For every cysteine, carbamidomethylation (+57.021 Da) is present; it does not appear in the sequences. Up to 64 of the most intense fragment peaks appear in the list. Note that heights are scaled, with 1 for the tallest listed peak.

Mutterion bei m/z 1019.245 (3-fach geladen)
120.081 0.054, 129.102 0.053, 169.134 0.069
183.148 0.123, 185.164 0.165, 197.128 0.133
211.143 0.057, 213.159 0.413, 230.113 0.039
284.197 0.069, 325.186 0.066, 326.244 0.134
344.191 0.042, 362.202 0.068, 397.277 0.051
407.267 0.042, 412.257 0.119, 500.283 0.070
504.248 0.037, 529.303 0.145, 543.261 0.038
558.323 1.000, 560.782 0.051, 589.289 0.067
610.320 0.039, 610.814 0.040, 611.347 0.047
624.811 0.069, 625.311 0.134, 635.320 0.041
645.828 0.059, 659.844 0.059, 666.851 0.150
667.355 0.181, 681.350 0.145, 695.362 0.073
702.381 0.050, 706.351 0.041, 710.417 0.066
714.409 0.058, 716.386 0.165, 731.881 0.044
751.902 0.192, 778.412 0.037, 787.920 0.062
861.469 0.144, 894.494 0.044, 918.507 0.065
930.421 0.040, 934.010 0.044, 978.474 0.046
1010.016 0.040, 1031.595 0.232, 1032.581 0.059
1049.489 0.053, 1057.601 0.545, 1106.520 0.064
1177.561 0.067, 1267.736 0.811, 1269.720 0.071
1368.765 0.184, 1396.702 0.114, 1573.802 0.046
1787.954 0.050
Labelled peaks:
y5 558.32
y12 1267.74
y10 1057.60
b2 213.16
b12 1031.60
b17++ 751.90
y13 1368.77
b15++ M+1 667.36
b16++ 716.39
a2 185.16
b15++ 666.85
y10++ 529.30
y8 861.47
b3 326.24
internal PV 197.13
internal LP-CO 183.15
internal PVFGV 500.28
internal VIA 284.20
internal PV-CO 169.13
y3 362.20
b9 710.42
internal PVQ 325.19
b11 918.51
y7 714.41
internal LP 211.14
F immonium 120.08
y1-H2O 129.10
b4 397.28
b20 1787.95
b20++ 894.49
b21-H2O++ 934.01
y3-H2O 344.19
internal PLPV 407.27
internal PGM[Oxidation]VAA 543.26
b18-H2O++ 778.41
Ranking:
  IVIAGAGGAAHLPGM[Oxidation]VAALTPLPVFGVPVQSK as its M+1 isotope (98%)
Mods: oxidation on M15; Chemical formula: C141H232N36O37S; Monoisotopic mass: 3053.7100 Da; Species: Dictyostelium discoideum; Precursor neutral mass: 3054.713 Da (M+1 peak)

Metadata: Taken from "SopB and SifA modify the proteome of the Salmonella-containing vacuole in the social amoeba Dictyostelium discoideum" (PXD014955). Species in the dataset: Dictyostelium discoideum and Salmonella enterica subsp. enterica serovar Typhimurium str. 14028S. Experimental condition: fraction: gel slice 3. The peptides result from digestion with trypsin. Measured on Q Exactive (HCD).